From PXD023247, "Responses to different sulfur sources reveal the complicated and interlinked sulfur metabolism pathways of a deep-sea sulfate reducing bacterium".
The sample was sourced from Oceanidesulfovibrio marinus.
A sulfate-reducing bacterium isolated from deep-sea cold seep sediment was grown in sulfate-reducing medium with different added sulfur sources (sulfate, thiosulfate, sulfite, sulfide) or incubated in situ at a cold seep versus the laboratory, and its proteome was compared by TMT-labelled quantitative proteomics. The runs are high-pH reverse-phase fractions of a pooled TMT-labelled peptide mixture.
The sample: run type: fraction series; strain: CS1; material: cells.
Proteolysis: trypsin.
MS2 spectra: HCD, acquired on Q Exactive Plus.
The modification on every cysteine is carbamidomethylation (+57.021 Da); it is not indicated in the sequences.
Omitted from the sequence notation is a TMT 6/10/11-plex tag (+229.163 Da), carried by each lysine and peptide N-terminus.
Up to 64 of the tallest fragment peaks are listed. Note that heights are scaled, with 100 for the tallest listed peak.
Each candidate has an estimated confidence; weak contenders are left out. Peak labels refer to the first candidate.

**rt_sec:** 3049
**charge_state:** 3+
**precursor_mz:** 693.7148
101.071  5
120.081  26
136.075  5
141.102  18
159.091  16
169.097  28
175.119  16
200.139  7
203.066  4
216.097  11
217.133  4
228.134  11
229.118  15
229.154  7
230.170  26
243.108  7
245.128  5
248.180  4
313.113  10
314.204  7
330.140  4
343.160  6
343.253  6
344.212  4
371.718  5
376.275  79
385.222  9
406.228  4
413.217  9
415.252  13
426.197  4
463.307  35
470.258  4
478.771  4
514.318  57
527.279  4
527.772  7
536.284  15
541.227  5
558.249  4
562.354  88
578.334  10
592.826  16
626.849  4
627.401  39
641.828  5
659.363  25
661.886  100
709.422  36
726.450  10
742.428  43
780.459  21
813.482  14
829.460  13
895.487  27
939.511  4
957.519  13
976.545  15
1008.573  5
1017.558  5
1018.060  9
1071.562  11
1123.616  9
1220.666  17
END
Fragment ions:
376.275 y1
562.354 y2
709.422 y3
780.459 y4
895.487 y5
1008.573 y6
344.212 b1
415.252 b2
514.318 b3
627.401 b4
742.428 b5
829.460 b6
957.519 b7
1071.562 b8
939.511 b7-18
200.139 internal NL-28
203.066 internal DS
216.097 internal SQ
228.134 internal NL
229.118 internal LD
243.108 internal QN
330.140 internal SQN
343.160 internal NLD
101.071 Imm-Q
120.081 Imm-F
159.091 Imm-W
230.170 intact tag
Interpretation: NAVLDSQNLDAFWK
Confidence: 0.99
Modifications: only the fixed ones; Molecular formula: C89[13C]8H149N21[15N]2O27; Theoretical neutral mass: 2078.1202 Da; Precursor error: +1.1 ppm; Matched intensity: 56%; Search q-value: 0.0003; Measured neutral mass: 2078.123 Da; Cleavage: one end was not made by the enzyme